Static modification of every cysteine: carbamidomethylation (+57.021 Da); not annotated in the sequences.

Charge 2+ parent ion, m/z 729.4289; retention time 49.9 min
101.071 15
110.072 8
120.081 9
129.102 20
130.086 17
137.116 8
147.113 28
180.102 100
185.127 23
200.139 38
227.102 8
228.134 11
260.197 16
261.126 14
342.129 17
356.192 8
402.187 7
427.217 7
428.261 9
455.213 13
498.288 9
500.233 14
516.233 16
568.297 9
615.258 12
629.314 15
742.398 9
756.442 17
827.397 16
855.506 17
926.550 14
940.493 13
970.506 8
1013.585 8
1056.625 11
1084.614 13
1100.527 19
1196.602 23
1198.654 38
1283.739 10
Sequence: LREILMVASANIK
P(correct): 99%
Modified residues: none | Molecular formula: C64H116N18O18S | Share of listed intensity explained: 33% | Organism: Homo sapiens | Precursor neutral mass: 1456.843 Da
Peak identities:
147.113  y1
260.197  y2
756.442  b6
855.506  b7
428.261  b7(2+)
926.550  b8
1013.585  b9
1084.614  b10
1198.654  b11
129.102  y1-H2O
130.086  y1-NH3
498.288  b9-H2O(2+)
1056.625  a10

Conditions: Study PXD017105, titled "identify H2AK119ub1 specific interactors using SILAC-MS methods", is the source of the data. Derived from Homo sapiens. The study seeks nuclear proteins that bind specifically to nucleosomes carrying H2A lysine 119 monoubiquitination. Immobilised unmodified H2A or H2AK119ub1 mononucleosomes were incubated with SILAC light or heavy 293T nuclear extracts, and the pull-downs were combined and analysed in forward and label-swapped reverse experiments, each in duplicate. Sample details: strain: HEK293T; material: nuclear extract pull-down; extract: mononucleosome pull-down, in-gel digest; bait: H2AK119ub1 mononucleosome and unmodified H2A mononucleosome mixed. Enzyme used for proteolysis: trypsin. Mass spectrometer Q Exactive, fragmentation HCD.